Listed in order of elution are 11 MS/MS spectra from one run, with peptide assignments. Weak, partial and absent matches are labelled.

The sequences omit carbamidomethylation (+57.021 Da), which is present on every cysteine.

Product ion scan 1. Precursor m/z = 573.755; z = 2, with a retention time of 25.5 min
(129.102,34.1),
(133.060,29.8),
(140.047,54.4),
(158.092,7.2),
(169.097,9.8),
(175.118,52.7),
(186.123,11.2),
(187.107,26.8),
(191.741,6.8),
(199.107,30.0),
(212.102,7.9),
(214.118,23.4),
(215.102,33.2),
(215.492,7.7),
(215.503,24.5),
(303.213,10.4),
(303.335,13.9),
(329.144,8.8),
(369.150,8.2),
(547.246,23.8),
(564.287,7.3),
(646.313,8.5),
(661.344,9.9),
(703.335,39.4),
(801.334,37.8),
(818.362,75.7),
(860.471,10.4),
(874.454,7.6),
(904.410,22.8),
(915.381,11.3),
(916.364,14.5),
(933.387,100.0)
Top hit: unknown

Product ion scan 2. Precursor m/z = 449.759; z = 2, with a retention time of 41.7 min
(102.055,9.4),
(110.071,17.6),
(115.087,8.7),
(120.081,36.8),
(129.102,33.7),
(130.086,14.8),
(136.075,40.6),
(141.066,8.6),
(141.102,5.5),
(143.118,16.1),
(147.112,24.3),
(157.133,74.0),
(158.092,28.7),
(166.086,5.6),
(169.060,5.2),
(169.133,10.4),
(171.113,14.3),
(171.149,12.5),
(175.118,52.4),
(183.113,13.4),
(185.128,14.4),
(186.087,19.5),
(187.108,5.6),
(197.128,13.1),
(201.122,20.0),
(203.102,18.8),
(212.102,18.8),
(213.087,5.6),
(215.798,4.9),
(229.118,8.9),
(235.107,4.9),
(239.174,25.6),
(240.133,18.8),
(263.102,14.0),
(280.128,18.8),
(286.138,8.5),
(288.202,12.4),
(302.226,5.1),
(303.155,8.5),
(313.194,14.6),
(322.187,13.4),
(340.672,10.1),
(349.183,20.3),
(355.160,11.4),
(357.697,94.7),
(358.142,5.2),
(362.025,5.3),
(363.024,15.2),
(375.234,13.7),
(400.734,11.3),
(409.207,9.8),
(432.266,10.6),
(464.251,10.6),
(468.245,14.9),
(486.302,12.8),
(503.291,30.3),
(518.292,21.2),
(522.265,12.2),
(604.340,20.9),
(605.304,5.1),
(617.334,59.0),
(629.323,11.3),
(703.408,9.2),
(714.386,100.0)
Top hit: ALPNQSLR (0.95)
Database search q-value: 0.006; Residues the ladder does not order: A1-L2
Fragment annotation: 157.133 a2 | 158.092 y1-NH3 | 175.118 y1 | 183.113 internal SL-H2O | 185.128 b2 | 201.122 internal SL | 212.102 internal PN | 288.202 y2 | 349.183 y6-NH3^2+ | 357.697 y6^2+ | 375.234 y3 | 503.291 y4 | 617.334 y5 | 714.386 y6

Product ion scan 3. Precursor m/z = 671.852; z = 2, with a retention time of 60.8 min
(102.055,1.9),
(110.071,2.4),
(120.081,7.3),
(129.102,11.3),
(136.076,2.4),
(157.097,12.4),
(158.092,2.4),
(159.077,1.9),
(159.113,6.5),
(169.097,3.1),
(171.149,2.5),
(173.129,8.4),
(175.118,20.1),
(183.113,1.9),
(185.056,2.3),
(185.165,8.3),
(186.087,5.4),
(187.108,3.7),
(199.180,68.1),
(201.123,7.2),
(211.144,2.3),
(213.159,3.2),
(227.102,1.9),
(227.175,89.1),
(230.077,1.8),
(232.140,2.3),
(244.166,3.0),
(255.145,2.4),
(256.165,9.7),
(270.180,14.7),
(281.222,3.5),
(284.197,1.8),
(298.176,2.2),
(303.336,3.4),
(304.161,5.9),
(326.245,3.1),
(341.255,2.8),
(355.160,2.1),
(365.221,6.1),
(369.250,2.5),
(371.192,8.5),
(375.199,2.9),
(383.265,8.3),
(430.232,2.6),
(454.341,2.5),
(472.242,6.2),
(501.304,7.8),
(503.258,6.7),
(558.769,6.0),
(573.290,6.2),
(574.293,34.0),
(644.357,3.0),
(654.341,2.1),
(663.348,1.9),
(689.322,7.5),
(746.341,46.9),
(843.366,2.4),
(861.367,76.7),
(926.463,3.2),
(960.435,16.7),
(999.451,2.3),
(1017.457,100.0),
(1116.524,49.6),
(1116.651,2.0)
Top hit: LLVGVDGDAQAER (0.99)
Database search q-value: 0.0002; Residues the ladder does not order: none
Fragment annotation: 102.055 immonium E | 129.102 internal VG-CO | 157.097 internal VG | 158.092 y1-NH3 | 175.118 y1 | 185.165 internal LV-CO | 199.180 a2 | 213.159 internal LV | 227.175 b2 | 256.165 internal VGV | 270.180 internal LVG | 304.161 y2 | 326.245 b3 | 369.250 internal LVGV | 371.192 internal VGVD | 375.199 y3 | 383.265 b4 | 503.258 y4 | 558.769 y11^2+ | 574.293 y5 | 689.322 y6 | 746.341 y7 | 861.367 y8 | 960.435 y9 | 999.451 y10-H2O | 1017.457 y10 | 1116.524 y11

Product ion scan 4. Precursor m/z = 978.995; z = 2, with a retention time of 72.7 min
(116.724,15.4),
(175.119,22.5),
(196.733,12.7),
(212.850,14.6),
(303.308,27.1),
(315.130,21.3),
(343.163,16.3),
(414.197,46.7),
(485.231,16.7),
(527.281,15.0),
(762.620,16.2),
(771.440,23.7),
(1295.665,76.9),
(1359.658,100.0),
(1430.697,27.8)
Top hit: AGADVIAPSAAM[Oxidation]DGQVQAIR (0.90)
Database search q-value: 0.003; Residues the ladder does not order: A1-D4, P8-D13, G14-I19
Fragment annotation: 175.119 y1 | 315.130 b4 | 343.163 internal GADV | 414.197 b5 | 527.281 b6 | 771.440 y7 | 1295.665 y13-CH4SO | 1359.658 y13 | 1430.697 y14

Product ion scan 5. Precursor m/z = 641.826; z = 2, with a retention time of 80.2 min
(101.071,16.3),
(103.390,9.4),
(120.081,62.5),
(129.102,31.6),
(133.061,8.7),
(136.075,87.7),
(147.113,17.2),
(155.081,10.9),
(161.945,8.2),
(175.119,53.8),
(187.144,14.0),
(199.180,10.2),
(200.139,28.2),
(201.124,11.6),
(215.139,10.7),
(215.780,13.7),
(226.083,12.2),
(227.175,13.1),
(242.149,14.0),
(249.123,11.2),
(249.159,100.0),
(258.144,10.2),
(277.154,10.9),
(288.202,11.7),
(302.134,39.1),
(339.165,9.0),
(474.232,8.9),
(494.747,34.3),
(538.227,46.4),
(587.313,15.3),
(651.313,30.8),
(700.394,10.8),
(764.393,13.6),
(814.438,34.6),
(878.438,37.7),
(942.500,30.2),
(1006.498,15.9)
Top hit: YIQNLLDM[Oxidation]TR (0.99)
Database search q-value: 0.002; Residues the ladder does not order: Y1-I2, D7-T9
Fragment annotation: 101.071 immonium Q | 136.075 immonium Y | 175.119 y1 | 199.180 internal LL-CO | 227.175 internal LL | 242.149 internal IQ | 249.159 a2 | 277.154 b2 | 474.232 y4-CH4SO | 494.747 y8-H2O^2+ | 538.227 y4 | 587.313 y5-CH4SO | 651.313 y5 | 700.394 y6-CH4SO | 764.393 y6 | 814.438 y7-CH4SO | 878.438 y7 | 942.500 y8-CH4SO | 1006.498 y8

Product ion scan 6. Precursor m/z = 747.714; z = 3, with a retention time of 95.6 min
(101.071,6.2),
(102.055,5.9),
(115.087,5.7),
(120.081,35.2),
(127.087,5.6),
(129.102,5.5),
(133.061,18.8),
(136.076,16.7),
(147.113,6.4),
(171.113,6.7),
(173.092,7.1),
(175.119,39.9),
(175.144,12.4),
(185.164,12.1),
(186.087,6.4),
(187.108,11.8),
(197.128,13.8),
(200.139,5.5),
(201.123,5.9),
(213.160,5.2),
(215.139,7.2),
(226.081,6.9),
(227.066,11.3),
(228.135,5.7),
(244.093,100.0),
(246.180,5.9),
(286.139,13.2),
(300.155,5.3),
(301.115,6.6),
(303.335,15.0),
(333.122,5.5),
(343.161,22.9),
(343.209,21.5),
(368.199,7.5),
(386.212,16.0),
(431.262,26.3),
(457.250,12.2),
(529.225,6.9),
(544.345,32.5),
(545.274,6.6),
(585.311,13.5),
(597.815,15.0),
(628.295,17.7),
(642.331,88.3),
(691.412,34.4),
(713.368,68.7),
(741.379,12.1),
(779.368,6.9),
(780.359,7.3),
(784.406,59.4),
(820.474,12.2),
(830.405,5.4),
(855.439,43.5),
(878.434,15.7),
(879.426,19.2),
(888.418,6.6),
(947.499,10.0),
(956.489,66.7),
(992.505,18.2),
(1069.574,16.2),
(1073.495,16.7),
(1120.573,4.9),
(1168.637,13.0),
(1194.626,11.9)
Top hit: DQVGEVIM[Oxidation]GQVLTAAAGQNPAR (0.99)
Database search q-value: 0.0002; Residues the ladder does not order: D1-Q2, G4-E5, G9-Q10, P20-A21
Fragment annotation: 101.071 immonium Q | 102.055 immonium E | 173.092 internal TA | 175.119 y1 | 185.164 internal VI-CO | 186.087 internal GQ | 197.128 internal LT-H2O | 200.139 internal QV-CO | 213.160 internal VI | 215.139 internal LT | 226.081 b2-H2O | 227.066 b2-NH3 | 228.135 internal QV | 244.093 b2 | 286.139 internal VGE | 333.122 internal M[Oxidation]GQ | 343.161 b3 | 343.209 y3 | 457.250 y4 | 529.225 b5 | 585.311 y5 | 628.295 b6 | 642.331 y6 | 713.368 y7 | 741.379 b7 | 784.406 y8 | 855.439 y9 | 888.418 b8 | 956.489 y10 | 1069.574 y11 | 1073.495 b10 | 1168.637 y12

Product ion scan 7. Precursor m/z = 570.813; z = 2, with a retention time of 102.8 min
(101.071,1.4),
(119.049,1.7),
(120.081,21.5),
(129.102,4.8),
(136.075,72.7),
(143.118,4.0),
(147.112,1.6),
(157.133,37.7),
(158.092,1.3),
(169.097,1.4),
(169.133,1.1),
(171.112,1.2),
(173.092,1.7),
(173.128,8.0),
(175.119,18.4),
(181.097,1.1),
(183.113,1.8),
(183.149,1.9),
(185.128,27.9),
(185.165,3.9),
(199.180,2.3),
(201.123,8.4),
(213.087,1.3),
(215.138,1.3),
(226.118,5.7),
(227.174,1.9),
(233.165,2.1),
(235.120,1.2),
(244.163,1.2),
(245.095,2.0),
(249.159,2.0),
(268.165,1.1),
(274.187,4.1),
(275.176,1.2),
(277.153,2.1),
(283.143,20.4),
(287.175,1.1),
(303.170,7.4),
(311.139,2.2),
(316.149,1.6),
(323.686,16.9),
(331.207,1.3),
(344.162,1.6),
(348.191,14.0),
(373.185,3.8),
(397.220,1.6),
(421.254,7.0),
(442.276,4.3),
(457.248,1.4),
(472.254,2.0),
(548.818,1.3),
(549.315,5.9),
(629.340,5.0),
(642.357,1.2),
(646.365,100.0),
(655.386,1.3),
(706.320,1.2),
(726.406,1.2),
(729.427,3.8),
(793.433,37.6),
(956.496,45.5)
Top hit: ALYFPQFVR (0.99)
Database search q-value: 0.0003; Residues the ladder does not order: A1-L2
Fragment annotation: 101.071 immonium Q | 120.081 immonium F | 136.075 immonium Y | 157.133 a2 | 158.092 y1-NH3 | 175.119 y1 | 185.128 b2 | 226.118 internal PQ | 249.159 internal LY-CO | 274.187 y2 | 277.153 internal LY | 283.143 internal YF-CO | 311.139 internal YF | 323.686 y5^2+ | 348.191 b3 | 373.185 internal FPQ | 397.220 y6^2+ | 421.254 y3 | 472.254 internal PQFV | 549.315 y4 | 629.340 y5-NH3 | 646.365 y5 | 793.433 y6 | 956.496 y7

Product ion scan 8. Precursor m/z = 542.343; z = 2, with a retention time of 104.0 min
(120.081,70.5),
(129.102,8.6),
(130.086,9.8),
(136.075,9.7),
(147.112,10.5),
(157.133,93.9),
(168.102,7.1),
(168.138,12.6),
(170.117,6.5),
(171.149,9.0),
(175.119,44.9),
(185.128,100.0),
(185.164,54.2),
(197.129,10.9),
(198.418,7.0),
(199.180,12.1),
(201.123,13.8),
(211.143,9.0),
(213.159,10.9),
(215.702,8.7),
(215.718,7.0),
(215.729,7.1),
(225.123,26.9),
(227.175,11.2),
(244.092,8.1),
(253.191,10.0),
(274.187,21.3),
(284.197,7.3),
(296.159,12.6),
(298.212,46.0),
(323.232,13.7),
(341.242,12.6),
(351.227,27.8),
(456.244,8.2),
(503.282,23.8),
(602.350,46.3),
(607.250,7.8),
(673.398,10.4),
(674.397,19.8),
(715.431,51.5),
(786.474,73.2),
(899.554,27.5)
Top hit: ALLALVDQLK (0.95)
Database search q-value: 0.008; Residues the ladder does not order: A1-L2, D7-L9
Fragment annotation: 129.102 y1-H2O | 130.086 y1-NH3 | 147.112 y1 | 157.133 a2 | 185.128 b2 | 185.164 internal LV-CO | 199.180 internal LL-CO | 213.159 internal LV | 227.175 internal LL | 244.092 internal DQ | 284.197 internal ALV | 298.212 b3 | 456.244 internal LVDQ | 503.282 y4 | 602.350 y5 | 715.431 y6 | 786.474 y7 | 899.554 y8

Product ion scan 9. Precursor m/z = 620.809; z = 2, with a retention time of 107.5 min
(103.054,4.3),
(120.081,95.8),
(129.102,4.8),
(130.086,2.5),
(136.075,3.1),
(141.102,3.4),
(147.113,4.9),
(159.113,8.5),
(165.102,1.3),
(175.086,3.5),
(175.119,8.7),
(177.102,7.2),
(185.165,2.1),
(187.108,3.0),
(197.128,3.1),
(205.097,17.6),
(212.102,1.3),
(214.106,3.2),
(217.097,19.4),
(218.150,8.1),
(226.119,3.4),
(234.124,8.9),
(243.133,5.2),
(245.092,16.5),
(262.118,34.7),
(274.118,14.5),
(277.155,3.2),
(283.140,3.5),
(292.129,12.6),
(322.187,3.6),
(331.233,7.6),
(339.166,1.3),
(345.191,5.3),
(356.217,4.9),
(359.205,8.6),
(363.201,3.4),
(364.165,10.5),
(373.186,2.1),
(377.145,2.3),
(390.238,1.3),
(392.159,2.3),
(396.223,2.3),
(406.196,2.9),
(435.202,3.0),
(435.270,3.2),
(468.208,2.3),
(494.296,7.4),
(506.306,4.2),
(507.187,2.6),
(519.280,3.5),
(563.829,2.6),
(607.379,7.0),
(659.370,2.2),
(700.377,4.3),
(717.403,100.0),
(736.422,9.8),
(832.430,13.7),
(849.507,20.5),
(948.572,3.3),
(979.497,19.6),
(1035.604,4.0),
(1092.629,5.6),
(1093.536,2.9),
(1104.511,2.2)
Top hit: FNFDPNALFR (0.99)
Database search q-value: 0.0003; Residues the ladder does not order: P5-N6
Fragment annotation: 120.081 immonium F | 175.119 y1 | 212.102 internal PN | 234.124 a2 | 245.092 b2-NH3 | 262.118 b2 | 283.140 internal PNA | 322.187 y2 | 359.205 y6^2+ | 377.145 internal NFD | 392.159 b3-NH3 | 396.223 internal PNAL | 435.270 y3 | 506.306 y4 | 507.187 b4-NH3 | 700.377 y6-NH3 | 717.403 y6 | 832.430 y7 | 979.497 y8 | 1093.536 y9

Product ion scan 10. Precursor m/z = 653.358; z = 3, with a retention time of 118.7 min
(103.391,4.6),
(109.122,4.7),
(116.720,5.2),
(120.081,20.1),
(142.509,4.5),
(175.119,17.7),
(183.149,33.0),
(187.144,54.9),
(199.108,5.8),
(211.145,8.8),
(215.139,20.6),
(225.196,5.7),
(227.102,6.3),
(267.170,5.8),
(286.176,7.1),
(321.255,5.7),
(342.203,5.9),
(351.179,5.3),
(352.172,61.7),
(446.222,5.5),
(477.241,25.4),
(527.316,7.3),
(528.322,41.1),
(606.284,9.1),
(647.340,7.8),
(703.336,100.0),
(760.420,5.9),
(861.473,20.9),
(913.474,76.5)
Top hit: TIAFSLLDLAPIPEGSSAR (0.90)
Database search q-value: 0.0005; Residues the ladder does not order: T1-I2, F4-D8, L9-A10, P11-I12, G15-A18
Fragment annotation: 120.081 immonium F | 175.119 y1 | 183.149 internal PI-CO | 187.144 a2 | 199.108 internal PE-CO | 211.145 internal PI | 215.139 b2 | 227.102 internal PE | 286.176 b3 | 342.203 internal LLD | 352.172 y7^2+ | 477.241 y5 | 606.284 y6 | 703.336 y7 | 861.473 b8 | 913.474 y9

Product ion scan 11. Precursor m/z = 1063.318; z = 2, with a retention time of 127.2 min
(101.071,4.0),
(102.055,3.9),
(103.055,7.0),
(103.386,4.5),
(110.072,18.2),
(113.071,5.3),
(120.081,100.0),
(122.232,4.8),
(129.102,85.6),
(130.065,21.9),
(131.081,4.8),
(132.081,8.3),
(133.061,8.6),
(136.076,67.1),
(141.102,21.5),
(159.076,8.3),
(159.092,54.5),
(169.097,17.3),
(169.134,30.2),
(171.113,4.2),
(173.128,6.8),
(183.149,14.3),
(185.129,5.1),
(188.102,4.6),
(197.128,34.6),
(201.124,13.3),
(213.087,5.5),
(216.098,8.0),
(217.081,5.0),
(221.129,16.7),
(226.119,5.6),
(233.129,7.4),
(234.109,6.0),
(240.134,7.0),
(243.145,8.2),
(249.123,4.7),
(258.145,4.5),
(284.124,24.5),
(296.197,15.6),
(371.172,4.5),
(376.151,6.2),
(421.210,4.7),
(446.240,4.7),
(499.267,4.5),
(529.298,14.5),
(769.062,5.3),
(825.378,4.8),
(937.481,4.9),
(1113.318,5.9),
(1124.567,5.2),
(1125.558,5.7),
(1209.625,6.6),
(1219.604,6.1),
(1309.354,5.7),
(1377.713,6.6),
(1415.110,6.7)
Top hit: unassigned

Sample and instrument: Digestion was done with trypsin. The data come from Q Exactive HF.